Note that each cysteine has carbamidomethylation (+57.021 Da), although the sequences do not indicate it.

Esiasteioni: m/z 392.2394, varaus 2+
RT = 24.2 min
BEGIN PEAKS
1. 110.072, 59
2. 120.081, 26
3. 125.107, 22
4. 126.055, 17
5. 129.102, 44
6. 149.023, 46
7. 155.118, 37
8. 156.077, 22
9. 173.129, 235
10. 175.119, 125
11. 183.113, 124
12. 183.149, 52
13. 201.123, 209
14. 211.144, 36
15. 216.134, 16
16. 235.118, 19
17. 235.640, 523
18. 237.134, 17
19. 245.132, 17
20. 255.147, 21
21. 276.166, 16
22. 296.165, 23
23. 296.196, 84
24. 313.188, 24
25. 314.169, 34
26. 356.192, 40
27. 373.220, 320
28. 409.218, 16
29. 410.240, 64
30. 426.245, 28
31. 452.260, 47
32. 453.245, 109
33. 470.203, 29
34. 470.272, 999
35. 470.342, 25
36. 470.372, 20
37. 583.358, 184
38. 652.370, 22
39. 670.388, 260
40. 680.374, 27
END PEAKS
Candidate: LSLPPTR 99%
Matched intensity: 83%
Bonds covered: 6 of 6
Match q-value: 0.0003
Stretches of unproven order: none
Interpreted peaks:
470.272,y4
235.640,y4++
373.220,y3
670.388,y6
173.129,a2
201.123,b2
583.358,y5
175.119,y1
183.113,b2-H2O
453.245,y4-NH3
296.196,b3-H2O
183.149,LP-CO internal
452.260,y4-H2O
356.192,y3-NH3
211.144,LP internal
276.166,y2

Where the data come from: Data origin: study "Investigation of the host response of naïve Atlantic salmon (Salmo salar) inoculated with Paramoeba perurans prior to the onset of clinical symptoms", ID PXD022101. The sample was obtained from Salmo salar. Conditions of this sample: material: blood serum. Protein digestion was performed with trypsin. Tandem mass spectra were obtained on Q Exactive by means of HCD fragmentation.